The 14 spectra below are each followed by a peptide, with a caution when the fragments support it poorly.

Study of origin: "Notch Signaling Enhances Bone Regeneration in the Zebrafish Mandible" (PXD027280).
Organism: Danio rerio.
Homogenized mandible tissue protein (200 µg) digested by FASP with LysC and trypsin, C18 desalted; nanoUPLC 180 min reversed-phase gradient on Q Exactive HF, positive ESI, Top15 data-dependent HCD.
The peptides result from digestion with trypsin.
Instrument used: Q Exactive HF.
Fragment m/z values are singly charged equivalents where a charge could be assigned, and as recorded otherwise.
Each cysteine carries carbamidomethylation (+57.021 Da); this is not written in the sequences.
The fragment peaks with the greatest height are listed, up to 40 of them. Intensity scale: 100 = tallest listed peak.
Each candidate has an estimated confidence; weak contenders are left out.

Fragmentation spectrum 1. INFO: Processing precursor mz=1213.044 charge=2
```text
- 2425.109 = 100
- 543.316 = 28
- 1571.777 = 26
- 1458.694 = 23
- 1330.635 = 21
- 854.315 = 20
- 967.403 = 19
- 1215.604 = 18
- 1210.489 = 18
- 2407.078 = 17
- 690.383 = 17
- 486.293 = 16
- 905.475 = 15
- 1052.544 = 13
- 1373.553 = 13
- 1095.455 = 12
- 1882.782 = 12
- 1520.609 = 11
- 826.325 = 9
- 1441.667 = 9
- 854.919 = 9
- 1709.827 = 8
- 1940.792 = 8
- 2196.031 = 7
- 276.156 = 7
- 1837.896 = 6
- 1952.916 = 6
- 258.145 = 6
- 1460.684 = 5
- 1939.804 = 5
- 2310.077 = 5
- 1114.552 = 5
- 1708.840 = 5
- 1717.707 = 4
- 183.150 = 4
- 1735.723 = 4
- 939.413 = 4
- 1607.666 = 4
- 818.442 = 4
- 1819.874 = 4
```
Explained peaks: 276.156 [y2 +EK]; 486.293 [y4 +PI]; 543.316 [y5 +G]; 690.383 [y6 +F]; 818.442 [y7 +Q]; 905.475 [y8 +S]; 1052.544 [y9 +F]; 1215.604 [y10 +Y]; 1330.635 [y11 +D]; 1458.694 [y12 +Q]; 1571.777 [y13 +L]; 1708.840 [y14 +H]; 854.919 [y14++]; 1837.896 [y15 +E]; 1952.916 [y16 +D]; 2310.077 [y19 +DIE]; 854.315 [b7]; 967.403 [b8 +L]; 1095.455 [b9 +Q]; 1210.489 [b10 +D]; 1373.553 [b11 +Y]; 1520.609 [b12 +F]; 1607.666 [b13 +S]; 1735.723 [b14 +Q]; 1882.782 [b15 +F]; 1939.804 [b16 +G]; 258.145 [y2-H2O]; 1441.667 [y12-NH3]; 1819.874 [y15-H2O]; 1717.707 [b14-H2O]; 826.325 [a7]; 939.413 [a8]; 1940.792 [b16 iso1]
Putative peptide: DDIEDEHLQDYFSQFGPIEK [99%]
Modified residues: none; Calculated mass: 2424.0758 Da; Backbone bonds with an ion: 15 of 19; Residues whose order the peaks leave open: D2-E4, P17-I18, E19-K20

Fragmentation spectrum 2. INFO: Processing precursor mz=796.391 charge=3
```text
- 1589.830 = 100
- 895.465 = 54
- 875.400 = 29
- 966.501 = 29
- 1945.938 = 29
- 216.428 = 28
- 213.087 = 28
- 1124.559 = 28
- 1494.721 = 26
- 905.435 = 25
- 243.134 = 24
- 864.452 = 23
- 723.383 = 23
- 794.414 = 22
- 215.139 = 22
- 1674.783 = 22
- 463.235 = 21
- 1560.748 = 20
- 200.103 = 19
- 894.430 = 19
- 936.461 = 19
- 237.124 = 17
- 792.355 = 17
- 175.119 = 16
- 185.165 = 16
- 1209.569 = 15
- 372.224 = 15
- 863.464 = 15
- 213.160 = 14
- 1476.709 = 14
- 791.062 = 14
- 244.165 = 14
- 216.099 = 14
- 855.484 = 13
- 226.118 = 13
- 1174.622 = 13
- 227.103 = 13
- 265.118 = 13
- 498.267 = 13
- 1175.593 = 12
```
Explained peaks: 792.355 [y6]; 905.435 [y7 +L]; 1560.748 [y12]; 1674.783 [y13 +N]; 894.430 [y14++ +L]; 1945.938 [y16 +SA]; 200.103 [b2 +QA]
Putative peptide: QALESALNIQNYHLECNEIK [90%]
Modified residues: only the fixed ones; Calculated mass: 2386.1587 Da; Backbone bonds with an ion: 7 of 19; Residues whose order the peaks leave open: Q1-A2, L3-E4, S5-A6, I9-H13, E15-K20
Looks chimeric with: TYNTNAQVPDSAGTATAFLCGVK/3 at m/z 796.05, with 265.118 [b2]; 463.235 [y4]; 723.383 [y6]; 895.465 [y8]; 966.501 [y9]; 1494.721 [y15]

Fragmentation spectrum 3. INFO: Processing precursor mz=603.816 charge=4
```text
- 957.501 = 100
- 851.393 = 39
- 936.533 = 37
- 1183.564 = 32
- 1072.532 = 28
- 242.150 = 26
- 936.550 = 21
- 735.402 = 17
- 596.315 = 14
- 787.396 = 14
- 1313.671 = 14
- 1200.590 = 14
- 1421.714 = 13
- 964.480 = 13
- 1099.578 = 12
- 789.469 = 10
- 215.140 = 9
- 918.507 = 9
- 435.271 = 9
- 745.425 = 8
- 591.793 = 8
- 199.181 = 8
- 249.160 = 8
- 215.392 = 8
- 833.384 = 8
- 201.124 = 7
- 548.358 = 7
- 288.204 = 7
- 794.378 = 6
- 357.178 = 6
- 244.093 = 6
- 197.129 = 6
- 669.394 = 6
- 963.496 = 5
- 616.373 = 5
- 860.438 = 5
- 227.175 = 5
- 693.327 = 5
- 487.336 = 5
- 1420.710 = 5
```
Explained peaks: 487.336 [y4]; 616.373 [y5 +E]; 745.425 [y6 +E]; 860.438 [y7 +D]; 957.501 [y8 +P]; 1072.532 [y9 +D]; 1200.590 [y10 +Q]; 1313.671 [y11 +L]; 227.175 [b2 +IL]; 435.271 [b4 +AH]; 548.358 [b5 +I]; 936.533 [b9]; 1099.578 [b10 +Y]; 1183.564 [y10-NH3]; 591.793 [y10-H2O++]; 794.378 [y13-H2O++]; 789.469 [b8-H2O]; 918.507 [b9-H2O]; 199.181 [a2]; 197.129 [int. IT-H2O]; 215.140 [int. IT]; 242.150 [int. LQ]; 244.093 [int. QD]; 357.178 [int. LQD]
Putative peptide: ILAHITGTEYLQDPDEEALRK [99%]
Modified residues: none; Calculated mass: 2411.2333 Da; Backbone bonds with an ion: 12 of 20; Residues whose order the peaks leave open: A3-H4, T6-E9, A18-K21

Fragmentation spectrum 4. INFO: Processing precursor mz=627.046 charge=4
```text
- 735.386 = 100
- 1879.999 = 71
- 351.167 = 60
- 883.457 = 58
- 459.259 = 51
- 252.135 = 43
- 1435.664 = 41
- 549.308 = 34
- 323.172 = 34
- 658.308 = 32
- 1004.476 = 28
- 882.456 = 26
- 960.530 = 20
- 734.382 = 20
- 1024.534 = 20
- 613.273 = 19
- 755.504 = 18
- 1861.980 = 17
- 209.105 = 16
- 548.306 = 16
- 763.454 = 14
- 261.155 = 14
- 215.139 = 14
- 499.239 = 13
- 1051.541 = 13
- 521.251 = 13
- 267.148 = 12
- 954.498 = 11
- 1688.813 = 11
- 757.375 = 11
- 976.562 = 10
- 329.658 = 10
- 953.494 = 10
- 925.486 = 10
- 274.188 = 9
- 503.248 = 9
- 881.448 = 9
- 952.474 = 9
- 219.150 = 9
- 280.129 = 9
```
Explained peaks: 459.259 [y4]; 1435.664 [y12]; 209.105 [b2 +AH]; 613.273 [b5 +FEQ]; 1688.813 [y15-H2O]
Putative peptide: AHFEQWGTLTDCVVMRDPNTK [60%] / none of these [40%]

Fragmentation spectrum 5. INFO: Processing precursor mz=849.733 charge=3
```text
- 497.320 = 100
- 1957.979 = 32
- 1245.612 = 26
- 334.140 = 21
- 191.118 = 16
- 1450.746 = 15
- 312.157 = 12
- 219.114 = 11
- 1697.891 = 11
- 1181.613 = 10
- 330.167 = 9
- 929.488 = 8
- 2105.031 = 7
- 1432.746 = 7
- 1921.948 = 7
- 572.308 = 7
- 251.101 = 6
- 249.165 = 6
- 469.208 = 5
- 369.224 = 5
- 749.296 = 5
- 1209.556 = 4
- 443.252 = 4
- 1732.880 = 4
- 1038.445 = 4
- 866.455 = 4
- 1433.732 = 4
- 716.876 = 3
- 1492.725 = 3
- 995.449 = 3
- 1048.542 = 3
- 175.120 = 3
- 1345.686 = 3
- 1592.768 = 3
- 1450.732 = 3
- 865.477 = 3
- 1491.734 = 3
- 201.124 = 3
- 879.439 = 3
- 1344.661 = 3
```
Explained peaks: 497.320 [y4]; 249.165 [y4++]; 929.488 [y8]; 1245.612 [y11 +GCV]; 1344.661 [y12 +V]; 1491.734 [y13 +F]; 1921.948 [y17]; 219.114 [b2 +FA]; 334.140 [b3 +D]; 1181.613 [y11-CH4SO]; 1038.445 [b9-H2O]; 191.118 [a2]; 312.157 [int. TDL-H2O]; 330.167 [int. TDL]; 1492.725 [y13 iso1]
Putative peptide: FADYETDLTFVGCVGM(+15.99)LDPPRK [90%]
Modified residues: oxidation on M16; Calculated mass: 2546.1821 Da; Backbone bonds with an ion: 8 of 21; Residues whose order the peaks leave open: F1-A2, Y4-E5, T6-T9, G12-V14, G15-D18, P19-K22

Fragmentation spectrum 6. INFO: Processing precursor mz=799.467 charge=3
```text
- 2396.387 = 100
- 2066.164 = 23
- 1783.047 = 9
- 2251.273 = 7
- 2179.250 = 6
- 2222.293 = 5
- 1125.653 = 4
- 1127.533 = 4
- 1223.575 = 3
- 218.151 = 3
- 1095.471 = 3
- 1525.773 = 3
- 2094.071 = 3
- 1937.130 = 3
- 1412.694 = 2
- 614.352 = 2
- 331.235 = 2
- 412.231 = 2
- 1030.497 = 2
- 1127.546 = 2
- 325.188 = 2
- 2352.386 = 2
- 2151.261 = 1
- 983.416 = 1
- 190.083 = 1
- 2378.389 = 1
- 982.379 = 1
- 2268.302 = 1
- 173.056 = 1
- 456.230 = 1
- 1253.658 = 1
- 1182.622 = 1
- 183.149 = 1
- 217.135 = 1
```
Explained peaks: 218.151 [y2 +AK]; 331.235 [y3 +L]; 614.352 [y6 +PGE]; 1783.047 [b16]; 1937.130 [b18 +PG]; 2066.164 [b19 +E]; 2179.250 [b20 +L]; 1125.653 [b21++ +A]; 2151.261 [a20]; 2396.387 [precursor]
Putative peptide: STITSREIQTAVRLLLPGELAK [60%] / none of these [40%]

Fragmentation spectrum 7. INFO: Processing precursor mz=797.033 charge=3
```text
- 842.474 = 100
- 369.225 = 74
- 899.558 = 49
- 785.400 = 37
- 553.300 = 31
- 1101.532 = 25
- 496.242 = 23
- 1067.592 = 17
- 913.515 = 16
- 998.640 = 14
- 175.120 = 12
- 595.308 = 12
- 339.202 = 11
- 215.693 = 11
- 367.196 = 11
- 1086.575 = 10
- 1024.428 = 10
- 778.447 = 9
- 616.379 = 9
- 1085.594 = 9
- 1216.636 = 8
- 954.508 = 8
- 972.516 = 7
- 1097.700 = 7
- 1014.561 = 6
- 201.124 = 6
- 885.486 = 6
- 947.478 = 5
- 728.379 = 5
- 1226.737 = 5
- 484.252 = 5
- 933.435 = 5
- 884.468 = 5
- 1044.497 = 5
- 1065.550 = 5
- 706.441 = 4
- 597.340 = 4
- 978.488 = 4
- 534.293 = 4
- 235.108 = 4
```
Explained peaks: 175.120 [y1 +R]; 369.225 [y3 +PP]; 484.252 [y4 +D]; 597.340 [y5 +L]; 728.379 [y6 +M]; 785.400 [y7 +G]; 884.468 [y8 +V]; 1044.497 [y9 +C]; 1024.428 [b9-H2O]
Putative peptide: FADYESDLTFVGCVGMLDPPR [90%]
Modified residues: only the fixed ones; Calculated mass: 2388.0766 Da; Backbone bonds with an ion: 8 of 20; Residues whose order the peaks leave open: F1-G12

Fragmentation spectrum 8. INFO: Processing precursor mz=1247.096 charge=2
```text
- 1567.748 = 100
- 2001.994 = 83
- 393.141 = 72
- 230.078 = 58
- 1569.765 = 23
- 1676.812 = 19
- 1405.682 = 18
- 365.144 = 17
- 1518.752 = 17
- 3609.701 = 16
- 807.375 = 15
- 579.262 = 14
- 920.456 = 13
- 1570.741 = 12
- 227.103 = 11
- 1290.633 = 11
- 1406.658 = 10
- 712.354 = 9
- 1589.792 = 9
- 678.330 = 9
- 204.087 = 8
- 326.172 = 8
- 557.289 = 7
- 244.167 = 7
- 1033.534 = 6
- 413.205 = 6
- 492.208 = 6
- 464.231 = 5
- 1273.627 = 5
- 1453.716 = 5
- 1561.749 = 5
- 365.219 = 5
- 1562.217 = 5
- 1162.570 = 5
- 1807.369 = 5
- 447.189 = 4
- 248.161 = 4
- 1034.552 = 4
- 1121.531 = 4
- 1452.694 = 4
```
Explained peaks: 248.161 [y2 +TK]; 464.231 [y4 +TD]; 579.262 [y5 +D]; 678.330 [y6 +V]; 807.375 [y7 +E]; 920.456 [y8 +I]; 1033.534 [y9 +I]; 1162.570 [y10 +E]; 1290.633 [y11 +Q]; 1405.682 [y12 +D]; 1518.752 [y13 +L]; 1589.792 [y14 +A]; 1676.812 [y15 +S]; 2001.994 [y18 +PEV]; 230.078 [b2 +DN]; 393.141 [b3 +Y]; 492.208 [b4 +V]; 1273.627 [y11-NH3]; 365.144 [a3]; 227.103 [int. PE]; 326.172 [int. VPE]; 413.205 [int. PEVS]
Putative peptide: DNYVPEVSALDQEIIEVDTDTK [99%]
Modified residues: none; Calculated mass: 2492.1806 Da; Backbone bonds with an ion: 16 of 21; Residues whose order the peaks leave open: D1-N2, P5-V7, T19-D20, T21-K22

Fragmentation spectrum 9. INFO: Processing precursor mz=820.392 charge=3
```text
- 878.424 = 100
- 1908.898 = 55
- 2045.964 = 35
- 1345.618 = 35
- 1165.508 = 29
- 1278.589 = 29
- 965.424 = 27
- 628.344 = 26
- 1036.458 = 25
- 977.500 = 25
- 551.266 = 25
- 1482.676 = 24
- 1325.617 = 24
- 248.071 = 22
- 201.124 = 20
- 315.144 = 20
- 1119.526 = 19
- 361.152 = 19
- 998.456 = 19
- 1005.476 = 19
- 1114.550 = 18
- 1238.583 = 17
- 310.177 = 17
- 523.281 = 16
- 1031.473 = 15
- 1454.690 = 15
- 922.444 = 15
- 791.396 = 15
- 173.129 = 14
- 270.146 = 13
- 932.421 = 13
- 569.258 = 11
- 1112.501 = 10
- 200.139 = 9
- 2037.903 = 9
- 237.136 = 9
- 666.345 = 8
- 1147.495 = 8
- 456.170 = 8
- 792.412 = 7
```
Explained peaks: 310.177 [y2 +YK]; 666.345 [y5 +DQI]; 878.424 [y7 +PD]; 977.500 [y8 +V]; 1114.550 [y9 +H]; 1454.690 [y12 +NPE]; 1908.898 [y16]; 2045.964 [y17 +H]; 315.144 [b3 +GAW]; 551.266 [b5 +VH]; 1005.476 [b9]; 1119.526 [b10 +N]; 1345.618 [b12 +PE]; 1482.676 [b13 +H]; 523.281 [a5]; 237.136 [int. VH]; 456.170 [int. DNPE]; 569.258 [int. PEIDN]
Putative peptide: GAWVHPEIDNPEHVPDDQIYK [99%]
Modified residues: none; Calculated mass: 2458.1553 Da; Backbone bonds with an ion: 10 of 20; Residues whose order the peaks leave open: G1-W3, P6-D9, P11-E12, P15-D16, D17-I19, Y20-K21

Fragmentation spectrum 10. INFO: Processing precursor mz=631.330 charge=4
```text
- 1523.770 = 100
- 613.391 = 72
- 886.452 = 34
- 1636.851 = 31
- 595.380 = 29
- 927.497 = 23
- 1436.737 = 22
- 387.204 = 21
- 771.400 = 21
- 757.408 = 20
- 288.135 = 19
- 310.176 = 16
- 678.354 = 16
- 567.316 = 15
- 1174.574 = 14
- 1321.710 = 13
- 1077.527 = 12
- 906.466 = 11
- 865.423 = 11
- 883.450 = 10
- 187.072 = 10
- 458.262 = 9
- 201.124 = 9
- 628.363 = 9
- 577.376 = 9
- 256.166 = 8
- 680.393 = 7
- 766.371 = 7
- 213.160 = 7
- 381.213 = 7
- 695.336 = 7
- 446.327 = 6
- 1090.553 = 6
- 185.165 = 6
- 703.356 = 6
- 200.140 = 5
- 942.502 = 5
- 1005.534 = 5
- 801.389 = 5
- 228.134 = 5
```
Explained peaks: 310.176 [y2 +YK]; 381.213 [y3 +A]; 567.316 [y5 +SV]; 680.393 [y6 +L]; 1321.710 [y11]; 1436.737 [y12 +D]; 1523.770 [y13 +S]; 1636.851 [y14 +L]; 883.450 [y15++ +E]; 458.262 [b4]; 628.363 [b6 +LG]; 757.408 [b7 +E]; 886.452 [b8 +E]; 865.423 [b15++]; 187.072 [int. GE]; 200.140 [int. NL-CO]; 201.124 [int. VT]; 228.134 [int. NL]
Putative peptide: KVTELGEELSDEERNLLSVAYK [99%]
Modified residues: none; Calculated mass: 2521.2912 Da; Backbone bonds with an ion: 12 of 21; Residues whose order the peaks leave open: K1-E4, L5-G6, E12-N15, S18-V19, Y21-K22

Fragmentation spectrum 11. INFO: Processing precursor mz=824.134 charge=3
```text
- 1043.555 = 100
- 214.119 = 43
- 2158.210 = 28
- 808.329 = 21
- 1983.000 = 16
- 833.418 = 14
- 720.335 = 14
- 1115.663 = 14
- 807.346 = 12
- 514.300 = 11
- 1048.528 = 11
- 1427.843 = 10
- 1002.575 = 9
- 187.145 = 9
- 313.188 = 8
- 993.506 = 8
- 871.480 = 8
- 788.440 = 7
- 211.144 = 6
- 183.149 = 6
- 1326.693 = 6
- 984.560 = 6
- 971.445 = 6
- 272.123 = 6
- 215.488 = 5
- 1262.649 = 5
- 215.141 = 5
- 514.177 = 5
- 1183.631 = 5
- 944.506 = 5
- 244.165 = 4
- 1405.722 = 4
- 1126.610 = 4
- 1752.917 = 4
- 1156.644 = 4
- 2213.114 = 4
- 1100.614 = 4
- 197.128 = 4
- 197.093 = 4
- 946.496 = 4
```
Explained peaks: 244.165 [y2 +PK]; 720.335 [y6]; 833.418 [y7 +I]; 946.496 [y8 +L]; 1043.555 [y9 +P]; 1156.644 [y10 +I]; 2158.210 [y21]; 214.119 [b2 +VN]; 313.188 [b3 +V]; 1100.614 [b12]; 1427.843 [b15 +TII]; 197.093 [b2-NH3]; 183.149 [int. IP-CO]; 197.128 [int. VP]; 211.144 [int. IP]
Putative peptide: VNVPVVGGHAGITIIPLISQCTPK [90%]
Modified residues: only the fixed ones; Calculated mass: 2469.3778 Da; Backbone bonds with an ion: 9 of 23; Residues whose order the peaks leave open: V1-N2, P4-I12, T13-I14, S19-T22, P23-K24

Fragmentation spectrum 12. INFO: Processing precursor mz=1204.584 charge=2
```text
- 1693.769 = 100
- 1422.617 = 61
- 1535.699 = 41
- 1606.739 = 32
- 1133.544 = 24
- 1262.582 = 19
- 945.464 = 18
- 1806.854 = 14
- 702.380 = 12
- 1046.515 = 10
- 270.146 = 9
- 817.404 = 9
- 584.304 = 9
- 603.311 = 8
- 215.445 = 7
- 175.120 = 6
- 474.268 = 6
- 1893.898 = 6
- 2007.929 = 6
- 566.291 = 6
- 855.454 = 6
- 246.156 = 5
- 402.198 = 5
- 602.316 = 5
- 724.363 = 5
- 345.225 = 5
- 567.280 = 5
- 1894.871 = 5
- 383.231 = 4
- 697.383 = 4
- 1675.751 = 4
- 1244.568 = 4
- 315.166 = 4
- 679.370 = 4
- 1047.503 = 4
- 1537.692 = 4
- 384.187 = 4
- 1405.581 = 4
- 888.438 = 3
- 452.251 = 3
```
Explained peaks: 175.120 [y1 +R]; 246.156 [y2 +A]; 345.225 [y3 +V]; 474.268 [y4 +E]; 603.311 [y5 +E]; 702.380 [y6 +V]; 817.404 [y7 +D]; 888.438 [y8 +A]; 945.464 [y9 +G]; 1046.515 [y10 +T]; 1133.544 [y11 +S]; 567.280 [y11++]; 1262.582 [y12 +E]; 1422.617 [y13 +C]; 1535.699 [y14 +L]; 1606.739 [y15 +A]; 1693.769 [y16 +S]; 1806.854 [y17 +I]; 1893.898 [y18 +S]; 2007.929 [y19 +N]; 602.316 [b6]; 1244.568 [y12-H2O]; 1405.581 [y13-NH3]; 1675.751 [y16-H2O]; 270.146 [b3-H2O]; 383.231 [b4-H2O]; 584.304 [b6-H2O]; 697.383 [b7-H2O]; 855.454 [b9-H2O]; 315.166 [int. SIN]; 402.198 [int. SSIN]
Putative peptide: ISSINSISALCESTGADVEEVAR [99%]
Modified residues: only the fixed ones; Calculated mass: 2407.1537 Da; Backbone bonds with an ion: 19 of 22; Residues whose order the peaks leave open: I1-I4

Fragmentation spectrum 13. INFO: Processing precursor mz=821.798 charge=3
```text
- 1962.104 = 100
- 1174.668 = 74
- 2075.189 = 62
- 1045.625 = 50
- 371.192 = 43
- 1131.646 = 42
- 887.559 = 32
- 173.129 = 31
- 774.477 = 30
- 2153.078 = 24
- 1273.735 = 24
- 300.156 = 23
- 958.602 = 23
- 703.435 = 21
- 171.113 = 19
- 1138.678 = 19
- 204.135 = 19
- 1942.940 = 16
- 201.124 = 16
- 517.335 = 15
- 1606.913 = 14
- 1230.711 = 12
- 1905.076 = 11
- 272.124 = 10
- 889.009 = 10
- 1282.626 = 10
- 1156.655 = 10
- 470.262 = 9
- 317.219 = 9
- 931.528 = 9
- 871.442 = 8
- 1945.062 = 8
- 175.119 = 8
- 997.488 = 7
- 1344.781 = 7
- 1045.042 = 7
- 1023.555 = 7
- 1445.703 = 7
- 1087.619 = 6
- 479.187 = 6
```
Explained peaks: 175.119 [y1 +R]; 1606.913 [y13]; 889.009 [y15++ +AV]; 1905.076 [y16 +Q]; 1962.104 [y17 +G]; 2075.189 [y18 +I]; 1087.619 [b20++]; 871.442 [y7-H2O]; 1945.062 [y17-NH3]; 272.124 [b3-H2O]; 371.192 [b4-H2O]
Putative peptide: TSTVIGQAVHQLLLIQAFRPDR [90%]
Modified residues: none; Calculated mass: 2462.3758 Da; Backbone bonds with an ion: 7 of 21; Residues whose order the peaks leave open: T1-V4, A8-V9, H10-P20

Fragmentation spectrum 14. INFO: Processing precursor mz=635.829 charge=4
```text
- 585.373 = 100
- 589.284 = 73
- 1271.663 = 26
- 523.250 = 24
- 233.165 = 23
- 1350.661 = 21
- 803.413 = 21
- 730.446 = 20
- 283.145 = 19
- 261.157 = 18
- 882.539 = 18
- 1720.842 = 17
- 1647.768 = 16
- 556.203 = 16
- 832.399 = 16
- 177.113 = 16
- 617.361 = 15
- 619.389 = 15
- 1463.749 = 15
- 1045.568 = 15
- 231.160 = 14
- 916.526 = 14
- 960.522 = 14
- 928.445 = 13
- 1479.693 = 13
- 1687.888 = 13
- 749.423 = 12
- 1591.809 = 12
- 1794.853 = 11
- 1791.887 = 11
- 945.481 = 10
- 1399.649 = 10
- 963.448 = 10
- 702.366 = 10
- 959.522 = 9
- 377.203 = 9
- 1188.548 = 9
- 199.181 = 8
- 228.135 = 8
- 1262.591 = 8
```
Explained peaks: 261.157 [y2 +NK]; 523.250 [y4 +FD]; 749.423 [y6 +LI]; 1350.661 [b12]; 1463.749 [b13 +I]; 1591.809 [b14 +Q]; 1720.842 [b15 +E]; 1791.887 [b16 +A]
Putative peptide: SNIDKLEGDHQLIQEALIFDNK [90%]
Modified residues: none; Calculated mass: 2539.2918 Da; Backbone bonds with an ion: 7 of 21; Residues whose order the peaks leave open: S1-L12, F19-D20, N21-K22